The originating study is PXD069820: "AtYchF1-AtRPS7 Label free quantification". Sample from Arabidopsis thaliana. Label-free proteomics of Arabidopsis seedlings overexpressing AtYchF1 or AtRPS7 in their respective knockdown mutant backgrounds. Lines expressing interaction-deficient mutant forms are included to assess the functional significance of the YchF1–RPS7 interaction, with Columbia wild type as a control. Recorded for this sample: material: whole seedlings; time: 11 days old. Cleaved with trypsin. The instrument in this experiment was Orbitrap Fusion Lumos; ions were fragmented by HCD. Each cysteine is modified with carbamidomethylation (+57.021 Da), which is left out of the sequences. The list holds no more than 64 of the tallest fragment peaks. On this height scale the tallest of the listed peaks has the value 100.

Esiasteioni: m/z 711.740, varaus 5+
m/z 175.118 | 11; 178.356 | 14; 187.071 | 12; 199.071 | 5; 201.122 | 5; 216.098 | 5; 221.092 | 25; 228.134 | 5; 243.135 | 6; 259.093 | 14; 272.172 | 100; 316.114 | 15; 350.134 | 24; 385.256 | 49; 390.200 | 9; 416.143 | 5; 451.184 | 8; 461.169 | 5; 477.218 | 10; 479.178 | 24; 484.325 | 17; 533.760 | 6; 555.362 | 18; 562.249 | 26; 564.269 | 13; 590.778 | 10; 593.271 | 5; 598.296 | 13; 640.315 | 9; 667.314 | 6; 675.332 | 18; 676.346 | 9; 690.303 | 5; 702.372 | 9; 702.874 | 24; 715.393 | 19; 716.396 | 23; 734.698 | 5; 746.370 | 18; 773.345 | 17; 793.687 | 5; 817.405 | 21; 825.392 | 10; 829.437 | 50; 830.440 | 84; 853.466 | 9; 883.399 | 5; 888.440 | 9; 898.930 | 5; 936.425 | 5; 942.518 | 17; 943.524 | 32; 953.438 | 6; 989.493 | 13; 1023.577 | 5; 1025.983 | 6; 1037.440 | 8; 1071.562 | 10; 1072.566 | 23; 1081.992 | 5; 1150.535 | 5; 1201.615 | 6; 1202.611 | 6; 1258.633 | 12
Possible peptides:
1) QHHTTGSGFINVVKEDNGEESEAVTAAAIGDGGEK [0.90]
Elemental formula: C148H232N44O58 | Calculated mass: 3553.6557 Da | Share of listed intensity explained: 17% | Bonds covered: 12 of 34 | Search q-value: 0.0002
Explained peaks:
m/z 175.118 | 11 none; 178.356 | 14 none; 187.071 | 12 none; 199.071 | 5 none; 201.122 | 5 none; 216.098 | 5 none; 221.092 | 25 none; 228.134 | 5 none; 243.135 | 6 none; 259.093 | 14 none; 272.172 | 100 none; 316.114 | 15 none; 350.134 | 24 none; 385.256 | 49 none; 390.200 | 9 y4; 416.143 | 5 none; 451.184 | 8 none; 461.169 | 5 none; 477.218 | 10 b9++; 479.178 | 24 none; 484.325 | 17 none; 533.760 | 6 b10++; 555.362 | 18 none; 562.249 | 26 y6; 564.269 | 13 none; 590.778 | 10 b11++; 593.271 | 5 none; 598.296 | 13 none; 640.315 | 9 b12++; 667.314 | 6 none; 675.332 | 18 y7; 676.346 | 9 none; 690.303 | 5 none; 702.372 | 9 none; 702.874 | 24 none; 715.393 | 19 none; 716.396 | 23 none; 734.698 | 5 none; 746.370 | 18 y8; 773.345 | 17 none; 793.687 | 5 none; 817.405 | 21 y9; 825.392 | 10 none; 829.437 | 50 none; 830.440 | 84 none; 853.466 | 9 none; 883.399 | 5 none; 888.440 | 9 y10; 898.930 | 5 none; 936.425 | 5 none; 942.518 | 17 none; 943.524 | 32 none; 953.438 | 6 b9; 989.493 | 13 y11; 1023.577 | 5 none; 1025.983 | 6 b19++; 1037.440 | 8 none; 1071.562 | 10 none; 1072.566 | 23 none; 1081.992 | 5 b20-NH3++; 1150.535 | 5 none; 1201.615 | 6 none; 1202.611 | 6 none; 1258.633 | 12 none
Apparently also in the isolation window: YGEEINCAVIPR, 2+, precursor 710.85. Ions: y1 175.12, b2 221.09, y2 272.17, b3 350.13, y3 385.26, b4 479.18, y4 484.33, y5 555.36, y6 715.39, y7 829.44, y8 942.52, y9 1071.56